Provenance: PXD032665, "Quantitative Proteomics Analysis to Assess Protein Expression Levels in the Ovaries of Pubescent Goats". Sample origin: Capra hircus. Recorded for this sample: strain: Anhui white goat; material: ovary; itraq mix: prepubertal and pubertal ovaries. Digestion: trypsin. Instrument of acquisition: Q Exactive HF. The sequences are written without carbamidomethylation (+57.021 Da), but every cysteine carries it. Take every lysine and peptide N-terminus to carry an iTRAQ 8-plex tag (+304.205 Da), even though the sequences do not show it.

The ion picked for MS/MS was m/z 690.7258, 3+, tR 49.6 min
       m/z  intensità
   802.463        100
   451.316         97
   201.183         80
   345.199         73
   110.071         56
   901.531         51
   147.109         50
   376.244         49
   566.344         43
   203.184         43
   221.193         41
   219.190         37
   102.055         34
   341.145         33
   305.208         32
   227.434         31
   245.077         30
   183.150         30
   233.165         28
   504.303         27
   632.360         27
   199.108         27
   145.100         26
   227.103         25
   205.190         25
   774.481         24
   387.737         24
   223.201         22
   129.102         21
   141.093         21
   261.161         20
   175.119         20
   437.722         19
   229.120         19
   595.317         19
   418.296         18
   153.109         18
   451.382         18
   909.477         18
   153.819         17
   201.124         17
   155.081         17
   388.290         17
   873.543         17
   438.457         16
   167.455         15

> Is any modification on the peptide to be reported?
The answer is no.

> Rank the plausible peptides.
AQQGIVFLDEVDK
Chance of being right: 99%

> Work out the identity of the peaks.
immonium E = 102.055 | tag ion = 305.208 | b1 = 376.244 | y1 = 451.316 | b2 = 504.303 | y2 = 566.344 | b3 = 632.360 | b5 = 802.463 | a6 = 873.543 | b6 = 901.531 | y5 = 909.477

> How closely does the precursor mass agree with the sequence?
By calculation the m/z is 690.7279, which means an error of -3.0 ppm.